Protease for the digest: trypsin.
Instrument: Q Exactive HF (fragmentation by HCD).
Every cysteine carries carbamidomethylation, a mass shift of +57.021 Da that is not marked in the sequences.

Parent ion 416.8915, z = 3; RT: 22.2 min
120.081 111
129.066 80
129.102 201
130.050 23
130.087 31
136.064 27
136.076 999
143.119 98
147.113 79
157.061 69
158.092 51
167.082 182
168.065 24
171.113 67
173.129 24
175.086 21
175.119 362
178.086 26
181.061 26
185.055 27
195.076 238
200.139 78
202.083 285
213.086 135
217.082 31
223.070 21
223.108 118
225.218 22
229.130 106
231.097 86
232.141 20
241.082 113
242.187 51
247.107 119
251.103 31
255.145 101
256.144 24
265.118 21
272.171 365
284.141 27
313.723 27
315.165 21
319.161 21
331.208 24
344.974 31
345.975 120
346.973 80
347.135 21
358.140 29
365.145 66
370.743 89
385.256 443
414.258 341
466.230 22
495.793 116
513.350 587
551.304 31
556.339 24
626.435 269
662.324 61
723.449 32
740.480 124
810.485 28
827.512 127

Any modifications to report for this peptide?
Modifications to report: none.

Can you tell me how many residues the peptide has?
Its length is 10 residues.

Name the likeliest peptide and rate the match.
{"EEYSNLKLPR": 0.99}

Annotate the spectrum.
175.12: y1, 272.17: y2, 385.26: y3, 513.35: y4, 626.44: y5, 313.72: y5^2+, 740.48: y6, 370.74: y6^2+, 827.51: y7, 414.26: y7^2+, 495.79: y8^2+, 158.09: y1-NH3, 255.15: y2-NH3, 723.45: y6-NH3, 810.49: y7-NH3, 551.30: y9-H2O^2+, 241.08: b2-H2O, 231.10: a2, 202.08: int. SN, 223.11: int. YS-CO, 242.19: int. LK, 251.10: int. YS, 315.17: int. SNL, 347.14: int. YSN-H2O, 365.15: int. YSN, 136.08: immonium Y

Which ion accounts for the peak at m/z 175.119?
That's y1 at m/z 175.119, in other words the last residue (R), charge 1+.

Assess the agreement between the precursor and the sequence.
Since the calculated m/z is 416.8909, the error works out to +1.3 ppm.

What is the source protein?
Attractin (ATRN, O75882), residues 332 to 341.